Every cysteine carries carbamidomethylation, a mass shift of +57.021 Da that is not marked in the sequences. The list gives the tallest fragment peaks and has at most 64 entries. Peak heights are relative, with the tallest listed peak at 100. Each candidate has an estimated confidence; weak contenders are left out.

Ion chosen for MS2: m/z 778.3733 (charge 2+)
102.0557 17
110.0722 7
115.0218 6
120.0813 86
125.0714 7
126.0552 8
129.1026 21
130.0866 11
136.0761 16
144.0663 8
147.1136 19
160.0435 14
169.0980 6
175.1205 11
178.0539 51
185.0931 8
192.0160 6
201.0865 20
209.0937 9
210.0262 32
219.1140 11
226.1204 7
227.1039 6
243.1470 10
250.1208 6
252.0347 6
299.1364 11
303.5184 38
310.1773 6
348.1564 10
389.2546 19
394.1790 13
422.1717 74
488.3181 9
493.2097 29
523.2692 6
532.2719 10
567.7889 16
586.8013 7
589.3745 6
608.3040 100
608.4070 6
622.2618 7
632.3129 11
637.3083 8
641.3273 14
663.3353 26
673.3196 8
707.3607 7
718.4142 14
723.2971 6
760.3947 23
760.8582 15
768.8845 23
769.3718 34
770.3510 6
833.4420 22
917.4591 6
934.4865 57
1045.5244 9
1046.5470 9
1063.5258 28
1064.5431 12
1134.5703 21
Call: [Gln->pyro-Glu]-QYFAETDETVNKK
How sure: very high, 99%
Modifications: cyclisation to pyroglutamate on the N-terminus
Chemical formula: C69H102N16O25
Calculated monoisotopic mass: 1554.7202 Da
Intensity explained: 56%
Cleavages seen: 10 of 12
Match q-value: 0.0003
Fragment assignments: 147.11 [y1] | 389.25 [y3] | 488.32 [y4] | 589.37 [y5] | 718.41 [y6] | 833.44 [y7] | 934.49 [y8] | 1063.53 [y9] | 532.27 [y9^2] | 1134.57 [y10] | 567.79 [y10^2] | 641.33 [y11^2] | 422.17 [b3] | 493.21 [b4] | 622.26 [b5] | 723.30 [b6] | 129.10 [y1-18] | 130.09 [y1-17] | 917.46 [y8-17] | 1045.52 [y9-18] | 523.27 [y9-18^2] | 632.31 [y11-18^2] | 394.18 [a3] | 769.37 [prec-18^2] | 201.09 [int(AE)] | 219.11 [int(FA)] | 243.15 [int(NK)] | 348.16 [int(FAE)] | 102.06 [E immonium] | 120.08 [F immonium] | 136.08 [Y immonium]

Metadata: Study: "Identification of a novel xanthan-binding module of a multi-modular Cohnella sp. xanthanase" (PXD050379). The material is from Cohnella sp. A xanthan-degrading Cohnella sp. isolate from spoiled food thickener was grown on LB, glucose mineral medium or xanthan mineral medium. Culture supernatant secretomes (three biological replicates per medium) were compared by label-free proteomics to find xanthan-induced enzymes, leading to the xanthanase CspXan9 and its novel CBM66 xanthan-binding module. Sample details: strain: 56 VKM B-36720; genome: JAZDQE000000000; material: culture supernatant (secretome); extract: in-gel tryptic digest. enzyme=trypsin. Spectra from Q Exactive HF, fragmentation method HCD.